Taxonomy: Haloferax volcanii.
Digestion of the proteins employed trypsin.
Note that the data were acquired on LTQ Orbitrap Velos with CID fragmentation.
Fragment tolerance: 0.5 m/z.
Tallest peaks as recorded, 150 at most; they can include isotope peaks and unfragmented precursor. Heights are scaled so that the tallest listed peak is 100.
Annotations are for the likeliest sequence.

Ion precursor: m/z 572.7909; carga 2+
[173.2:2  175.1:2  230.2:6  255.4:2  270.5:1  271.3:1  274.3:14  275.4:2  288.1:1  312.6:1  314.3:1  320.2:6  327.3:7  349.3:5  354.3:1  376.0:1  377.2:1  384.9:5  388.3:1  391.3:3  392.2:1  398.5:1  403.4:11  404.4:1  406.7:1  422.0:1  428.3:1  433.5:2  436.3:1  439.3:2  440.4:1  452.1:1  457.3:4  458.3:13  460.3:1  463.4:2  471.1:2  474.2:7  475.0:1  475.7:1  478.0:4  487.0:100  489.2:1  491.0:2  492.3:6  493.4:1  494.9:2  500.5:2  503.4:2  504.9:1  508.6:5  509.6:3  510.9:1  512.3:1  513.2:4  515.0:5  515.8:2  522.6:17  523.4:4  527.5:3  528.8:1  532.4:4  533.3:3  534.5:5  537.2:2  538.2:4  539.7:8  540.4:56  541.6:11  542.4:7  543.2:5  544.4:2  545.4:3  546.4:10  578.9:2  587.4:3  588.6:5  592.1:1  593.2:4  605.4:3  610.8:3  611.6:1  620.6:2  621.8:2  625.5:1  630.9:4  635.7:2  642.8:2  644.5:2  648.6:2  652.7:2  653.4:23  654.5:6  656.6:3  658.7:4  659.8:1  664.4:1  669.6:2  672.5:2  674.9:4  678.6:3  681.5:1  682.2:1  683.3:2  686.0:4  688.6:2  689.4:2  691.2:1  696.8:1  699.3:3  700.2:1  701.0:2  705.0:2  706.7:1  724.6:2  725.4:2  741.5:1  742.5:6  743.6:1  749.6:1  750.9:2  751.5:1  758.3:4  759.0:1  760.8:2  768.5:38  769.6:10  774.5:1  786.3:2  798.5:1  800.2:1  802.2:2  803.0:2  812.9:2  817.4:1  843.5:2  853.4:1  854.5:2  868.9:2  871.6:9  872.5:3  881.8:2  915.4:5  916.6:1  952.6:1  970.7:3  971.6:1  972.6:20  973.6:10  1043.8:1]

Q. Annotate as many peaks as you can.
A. 274.3 y2 +VR, 403.4 y3 +E, 540.4 y4 +H, 653.4 y5 +I, 768.5 y6 +D, 458.3 y7^2 +F, 972.6 y8 +G, 487.0 y8^2, 522.6 y9^2 +A, 230.2 b3 +TAG, 492.3 b5 +FD, 605.4 b6 +I, 742.5 b7 +H, 871.6 b8 +E, 970.7 b9 +V, 474.2 b5-H2O, 587.4 b6-H2O, 349.3 a4, 404.4 y3 isotope, 475.0 b5-H2O isotope, 493.4 b5 isotope, 541.6 y4 isotope, 654.5 y5 isotope, 743.6 b7 isotope, 769.6 y6 isotope, 872.5 b8 isotope, 971.6 b9 isotope, 973.6 y8 isotope

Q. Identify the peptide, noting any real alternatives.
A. TAGFDIHEVR, probability 0.99

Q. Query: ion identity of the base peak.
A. m/z 487.0 is assigned as y8^2, that is, the last 8 residues (GFDIHEVR), charge 2+.

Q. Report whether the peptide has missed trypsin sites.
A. There are none.